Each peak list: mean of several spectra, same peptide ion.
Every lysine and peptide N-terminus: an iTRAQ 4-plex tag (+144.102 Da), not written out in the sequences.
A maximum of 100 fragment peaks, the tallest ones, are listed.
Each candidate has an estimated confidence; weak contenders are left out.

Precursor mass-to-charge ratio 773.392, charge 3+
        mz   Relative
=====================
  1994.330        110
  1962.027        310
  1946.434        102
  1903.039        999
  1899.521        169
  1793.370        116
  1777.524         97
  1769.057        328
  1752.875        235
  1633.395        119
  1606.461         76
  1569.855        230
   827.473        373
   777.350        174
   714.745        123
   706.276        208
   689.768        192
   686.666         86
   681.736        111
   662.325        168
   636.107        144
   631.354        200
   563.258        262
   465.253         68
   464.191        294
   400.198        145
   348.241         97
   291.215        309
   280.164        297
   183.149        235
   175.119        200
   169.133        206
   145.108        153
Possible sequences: {"GM(ox)DVVDM(ox)GNPLSVPVGGATLGR": "fairly high"}
Calculated mass: 2317.1528 Da
Protein: ATP synthase subunit beta, chloroplastic (atpB, P19366)
Organism: Arabidopsis thaliana
Fragment assignments:
m/z 827.473: y9
m/z 464.191: b3
m/z 563.258: b4
m/z 175.119: y1
m/z 631.354: y7
m/z 777.350: b6
m/z 662.325: b5
m/z 145.108: cleaved tag
m/z 400.198: b3-CH4SO

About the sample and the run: The sample is from Arabidopsis thaliana. Fragmentation type: HCD.